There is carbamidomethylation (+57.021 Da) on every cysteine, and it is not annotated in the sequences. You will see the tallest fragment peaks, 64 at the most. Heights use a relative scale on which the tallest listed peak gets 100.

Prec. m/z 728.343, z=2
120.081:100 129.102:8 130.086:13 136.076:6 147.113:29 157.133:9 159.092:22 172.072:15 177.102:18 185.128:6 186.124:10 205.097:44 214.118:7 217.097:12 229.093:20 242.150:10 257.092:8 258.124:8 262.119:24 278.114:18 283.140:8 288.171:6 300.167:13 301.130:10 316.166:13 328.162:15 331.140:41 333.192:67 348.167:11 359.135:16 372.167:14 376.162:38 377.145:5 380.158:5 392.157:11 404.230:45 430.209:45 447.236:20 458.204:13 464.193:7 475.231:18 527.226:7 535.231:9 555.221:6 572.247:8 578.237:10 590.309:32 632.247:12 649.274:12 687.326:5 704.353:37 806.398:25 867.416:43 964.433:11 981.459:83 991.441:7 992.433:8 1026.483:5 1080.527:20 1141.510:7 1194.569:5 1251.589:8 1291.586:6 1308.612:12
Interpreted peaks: 147.11 (y1+ +K); 333.19 (y2+ +W); 404.23 (y3+ +A); 590.31 (y4+ +W); 704.35 (y5+ +N); 867.42 (y6+ +Y); 981.46 (y7+ +N); 1080.53 (y8+ +V); 1194.57 (y9+ +N); 1251.59 (y10+ +G); 1308.61 (y11+ +G); 205.10 (b2+ +FG); 262.12 (b3+ +G); 376.16 (b4+ +N); 475.23 (b5+ +V); 129.10 (y1-H2O+); 130.09 (y1-NH3+); 316.17 (y2-NH3+); 687.33 (y5-NH3+); 964.43 (y7-NH3+); 359.14 (b4-NH3+); 458.20 (b5-NH3+); 572.25 (b6-NH3+); 177.10 (a2+); 348.17 (a4+); 447.24 (a5+); 172.07 (internal GN); 186.12 (internal NV-CO); 214.12 (internal NV); 229.09 (internal GGN); 258.12 (internal WA); 278.11 (internal NY); 301.13 (internal NW); 328.16 (internal NVN); 372.17 (internal NWA); 392.16 (internal NYN); 464.19 (internal YNW); 535.23 (internal YNWA); 578.24 (internal NYNW); 120.08 (Imm-F); 136.08 (Imm-Y); 159.09 (Imm-W)
Putative IDs:
- FGGNVNYNWAWK [high, 99%]
Elemental formula: C70H90N18O17; Matched intensity: 78%; Residues whose order the peaks leave open: none

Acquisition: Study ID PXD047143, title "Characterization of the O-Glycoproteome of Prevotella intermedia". Origin (species): Prevotella intermedia ATCC 25611 = DSM 20706. Experimental condition: strain: ATCC 25611. The peptides result from digestion with trypsin. These spectra were measured on Orbitrap Fusion Lumos.